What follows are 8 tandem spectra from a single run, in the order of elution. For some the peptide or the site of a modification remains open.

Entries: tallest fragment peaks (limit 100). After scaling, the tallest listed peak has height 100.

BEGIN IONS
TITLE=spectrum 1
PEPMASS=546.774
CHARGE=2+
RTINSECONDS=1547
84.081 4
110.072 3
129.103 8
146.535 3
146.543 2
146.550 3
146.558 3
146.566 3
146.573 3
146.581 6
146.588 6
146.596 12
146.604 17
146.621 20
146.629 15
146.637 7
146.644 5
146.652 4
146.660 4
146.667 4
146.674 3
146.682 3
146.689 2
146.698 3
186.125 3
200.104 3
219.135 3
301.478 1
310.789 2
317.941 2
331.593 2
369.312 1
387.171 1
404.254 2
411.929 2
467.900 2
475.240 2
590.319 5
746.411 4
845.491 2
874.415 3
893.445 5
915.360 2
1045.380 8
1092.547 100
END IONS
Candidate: AQM(ox)GVGEGKSI
ID confidence: 85%
Other contenders: none
PTMs: oxidation on M3
Peak labels:
parent+	1092.547
y6+	590.319
y9+	893.445
y8+	746.411
Imm-K-NH3	84.081
b2+	200.104
y2+	219.135
b9+	874.415
y4+	404.254

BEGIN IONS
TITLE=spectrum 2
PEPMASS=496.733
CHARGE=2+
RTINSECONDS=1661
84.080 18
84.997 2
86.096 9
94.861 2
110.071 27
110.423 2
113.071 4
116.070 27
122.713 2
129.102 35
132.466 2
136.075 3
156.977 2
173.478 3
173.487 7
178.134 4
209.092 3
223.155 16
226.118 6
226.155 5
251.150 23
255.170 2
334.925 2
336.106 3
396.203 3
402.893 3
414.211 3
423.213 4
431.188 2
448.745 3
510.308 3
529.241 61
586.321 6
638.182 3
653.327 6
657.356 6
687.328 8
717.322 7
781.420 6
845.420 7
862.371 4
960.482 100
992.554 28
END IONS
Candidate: no confident match

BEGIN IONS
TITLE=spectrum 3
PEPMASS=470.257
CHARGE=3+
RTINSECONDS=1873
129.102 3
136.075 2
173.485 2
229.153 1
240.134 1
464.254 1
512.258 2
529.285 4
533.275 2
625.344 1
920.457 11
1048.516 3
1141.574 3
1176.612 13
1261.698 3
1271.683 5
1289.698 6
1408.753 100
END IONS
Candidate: TRRDIYDQKLT
ID confidence: 95%
Other contenders: none
PTMs: none
Peak labels:
parent+	1408.753
b9+	1176.612
b7+	920.457
b10+	1289.698
b10-H2O+	1271.683
b4+	529.285
a10+	1261.698
b8+	1048.516
b4-NH3+	512.258
Imm-Y	136.075
b5-NH3+	625.344
parent-H2O+++	464.254

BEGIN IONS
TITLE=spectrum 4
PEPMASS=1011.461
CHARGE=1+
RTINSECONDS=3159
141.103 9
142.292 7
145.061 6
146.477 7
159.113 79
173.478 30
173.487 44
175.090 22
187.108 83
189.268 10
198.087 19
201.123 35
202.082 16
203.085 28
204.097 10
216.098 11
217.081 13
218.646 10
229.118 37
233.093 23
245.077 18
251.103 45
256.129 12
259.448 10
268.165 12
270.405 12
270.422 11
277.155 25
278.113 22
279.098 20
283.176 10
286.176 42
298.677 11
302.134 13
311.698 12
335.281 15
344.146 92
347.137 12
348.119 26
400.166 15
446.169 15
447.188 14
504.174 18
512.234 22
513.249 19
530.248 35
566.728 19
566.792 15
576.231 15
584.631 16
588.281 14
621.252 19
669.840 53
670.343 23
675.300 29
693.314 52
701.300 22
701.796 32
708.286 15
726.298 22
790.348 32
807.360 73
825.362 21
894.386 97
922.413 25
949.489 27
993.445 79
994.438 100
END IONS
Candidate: SVVEDYNSV
ID confidence: 95%
Other contenders: none
PTMs: none
Peak labels:
parent-NH3+	994.438
b8+	894.386
internal VED	344.146
b2+	187.108
parent-H2O+	993.445
a2+	159.113
b7+	807.360
b6+	693.314
internal DY-CO	251.103
b3+	286.176
internal VE	229.118
internal VE-CO	201.123
b5+	530.248
b6-H2O+	675.300
b5-H2O+	512.234
y6+	726.298
internal YN	278.113
y7+	825.362
internal DY	279.098
internal ED	245.077
internal NS	202.082
y6-H2O+	708.286
internal ED-CO	217.081

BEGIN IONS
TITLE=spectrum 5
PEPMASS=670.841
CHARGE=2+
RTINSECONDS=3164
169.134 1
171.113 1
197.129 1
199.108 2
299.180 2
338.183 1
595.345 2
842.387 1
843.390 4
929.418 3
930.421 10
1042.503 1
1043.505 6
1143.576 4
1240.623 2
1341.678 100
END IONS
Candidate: none found

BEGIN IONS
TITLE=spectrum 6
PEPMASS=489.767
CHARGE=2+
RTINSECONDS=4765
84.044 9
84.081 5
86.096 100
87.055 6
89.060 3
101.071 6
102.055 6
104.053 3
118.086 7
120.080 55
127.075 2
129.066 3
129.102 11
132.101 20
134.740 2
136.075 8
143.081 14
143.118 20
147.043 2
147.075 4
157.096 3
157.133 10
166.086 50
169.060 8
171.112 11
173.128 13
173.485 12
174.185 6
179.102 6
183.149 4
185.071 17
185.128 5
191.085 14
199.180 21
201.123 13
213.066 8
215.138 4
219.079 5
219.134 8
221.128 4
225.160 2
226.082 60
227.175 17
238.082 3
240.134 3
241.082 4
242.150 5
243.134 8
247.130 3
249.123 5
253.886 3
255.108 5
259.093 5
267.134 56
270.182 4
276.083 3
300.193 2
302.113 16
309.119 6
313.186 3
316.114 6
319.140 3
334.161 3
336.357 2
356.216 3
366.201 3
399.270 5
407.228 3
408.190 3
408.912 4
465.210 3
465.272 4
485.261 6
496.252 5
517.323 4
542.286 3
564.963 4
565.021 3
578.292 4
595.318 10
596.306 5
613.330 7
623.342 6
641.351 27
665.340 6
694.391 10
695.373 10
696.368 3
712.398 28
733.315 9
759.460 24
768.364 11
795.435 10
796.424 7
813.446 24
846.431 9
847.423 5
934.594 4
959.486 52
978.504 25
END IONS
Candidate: GLANGTVVTF
ID confidence: 99%
Other contenders: none
PTMs: none
Peak labels:
Imm-L/I	86.096
y2+	267.134
Imm-F	120.080
y1+	166.086
b8+	712.398
b9+	813.446
a2+	143.118
b2+	171.112
b8-H2O+	694.391
b7-H2O+	595.318
b9-H2O+	795.435
b8-NH3+	695.373
b7+	613.330
b9-NH3+	796.424
y6+	623.342
Imm-N	87.055
y2-H2O+	249.123
b7-NH3+	596.306
b3+	242.150
b6-H2O+	496.252
y4+	465.272
y3+	366.201
internal TVV	300.193

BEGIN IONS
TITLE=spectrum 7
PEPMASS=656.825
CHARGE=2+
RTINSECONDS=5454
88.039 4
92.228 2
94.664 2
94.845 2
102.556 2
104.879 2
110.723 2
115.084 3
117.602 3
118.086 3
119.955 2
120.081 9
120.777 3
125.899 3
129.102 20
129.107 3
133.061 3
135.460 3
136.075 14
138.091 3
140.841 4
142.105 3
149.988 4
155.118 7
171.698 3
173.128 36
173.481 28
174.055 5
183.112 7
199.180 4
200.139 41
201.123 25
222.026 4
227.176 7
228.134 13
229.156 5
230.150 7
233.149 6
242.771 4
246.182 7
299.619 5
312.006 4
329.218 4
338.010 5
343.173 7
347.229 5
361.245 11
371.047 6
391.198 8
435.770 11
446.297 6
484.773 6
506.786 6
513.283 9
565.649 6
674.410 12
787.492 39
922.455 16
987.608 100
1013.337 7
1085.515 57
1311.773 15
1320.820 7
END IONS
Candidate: unassigned

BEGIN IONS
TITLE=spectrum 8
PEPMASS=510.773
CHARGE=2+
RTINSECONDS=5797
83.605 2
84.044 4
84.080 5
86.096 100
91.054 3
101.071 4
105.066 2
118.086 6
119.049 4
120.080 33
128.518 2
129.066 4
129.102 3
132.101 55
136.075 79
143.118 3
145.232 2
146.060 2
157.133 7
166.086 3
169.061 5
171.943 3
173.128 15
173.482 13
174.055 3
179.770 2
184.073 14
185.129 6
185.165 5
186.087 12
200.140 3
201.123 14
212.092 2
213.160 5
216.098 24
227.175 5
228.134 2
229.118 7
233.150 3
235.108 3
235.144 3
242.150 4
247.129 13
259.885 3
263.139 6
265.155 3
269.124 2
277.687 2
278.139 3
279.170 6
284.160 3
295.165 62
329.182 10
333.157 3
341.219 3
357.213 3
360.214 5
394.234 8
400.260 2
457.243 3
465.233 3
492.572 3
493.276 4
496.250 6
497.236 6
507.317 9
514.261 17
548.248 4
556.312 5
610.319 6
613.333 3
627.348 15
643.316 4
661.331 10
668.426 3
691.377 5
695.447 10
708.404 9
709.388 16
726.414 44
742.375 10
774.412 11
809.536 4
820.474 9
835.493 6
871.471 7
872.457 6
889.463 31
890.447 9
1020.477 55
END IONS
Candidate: SQANIIFDI
ID confidence: 65%
Other contenders: SQLQVADFL, 20%
Another sequence also explains some of the peaks.
Peak labels, taking the likeliest candidate:
Imm-L/I	86.096
y1+	132.101
Imm-F	120.080
b2+	216.098
b5+	514.261
b6+	627.348
y2+	247.129
b7+	774.412
y2-H2O+	229.118
b5-H2O+	496.250
b5-NH3+	497.236
b6-NH3+	610.319
Imm-Q	101.071
Imm-Q-NH3	84.044
internal NII	341.219
b3-H2O+	269.124

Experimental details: This one is from Homo sapiens. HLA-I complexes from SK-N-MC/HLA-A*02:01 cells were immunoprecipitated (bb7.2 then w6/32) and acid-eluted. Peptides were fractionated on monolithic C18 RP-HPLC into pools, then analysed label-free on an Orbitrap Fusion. Sample conditions: run type: fraction series; strain: SK-N-MC expressing HLA-A*02:01; material: cells; health: Ewing sarcoma; treatment: untreated; extract: HLA class I peptides (bb7.2 immunoprecipitation); fraction: 3. Keep in mind that nobody digested this sample with a protease before measuring it. What were the spectra measured on? Orbitrap Fusion.